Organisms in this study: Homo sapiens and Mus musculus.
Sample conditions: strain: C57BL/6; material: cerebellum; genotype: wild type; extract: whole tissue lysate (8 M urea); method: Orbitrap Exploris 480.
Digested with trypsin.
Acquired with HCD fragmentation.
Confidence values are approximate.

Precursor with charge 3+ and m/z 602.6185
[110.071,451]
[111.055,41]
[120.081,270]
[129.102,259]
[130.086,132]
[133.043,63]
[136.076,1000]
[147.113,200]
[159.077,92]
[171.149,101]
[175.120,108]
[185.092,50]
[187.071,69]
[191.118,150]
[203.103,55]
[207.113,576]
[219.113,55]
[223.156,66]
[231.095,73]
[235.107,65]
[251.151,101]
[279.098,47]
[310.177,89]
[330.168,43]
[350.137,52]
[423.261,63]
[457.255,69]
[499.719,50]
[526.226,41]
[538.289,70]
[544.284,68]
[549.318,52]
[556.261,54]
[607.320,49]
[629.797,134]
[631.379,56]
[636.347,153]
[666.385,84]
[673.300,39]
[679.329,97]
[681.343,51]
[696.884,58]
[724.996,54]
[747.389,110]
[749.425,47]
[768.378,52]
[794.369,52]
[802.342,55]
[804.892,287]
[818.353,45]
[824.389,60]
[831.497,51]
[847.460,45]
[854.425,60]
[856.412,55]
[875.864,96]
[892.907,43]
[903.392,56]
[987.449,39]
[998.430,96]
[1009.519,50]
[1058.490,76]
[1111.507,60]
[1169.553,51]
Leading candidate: AFTEVFLDDSHSPANR [high, 99%]
Modifications: none; Chemical formula: C79H116N22O27; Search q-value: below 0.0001; Protein: Autophagy-related protein 2 homolog B (Atg2b, Q80XK6); Protein positions: 723-738; Taxon: Mus musculus; Order taken from the database: A1-F2, T3-E4, P13-N15
Peak assignments: 110.071 Imm-H, 120.081 Imm-F, 175.120 y1, 191.118 a2, 219.113 b2, 330.168 int. TEV, 457.255 y4, 499.719 y9++, 544.284 y5, 556.261 y10++, 629.797 y11++, 679.329 y12++, 681.343 y6, 768.378 y7, 794.369 y14++, 998.430 y9, 1111.507 y10
Another precursor seems to contribute: AYDATTHFETTC[Carbamidomethyl]DDIKDIYK (4+, m/z 602.52): 147.113 y1, 235.107 b2, 310.177 y2, 350.137 b3, 423.261 y3, 538.289 y4, 666.385 y5, 1009.519 y8, 1169.553 y9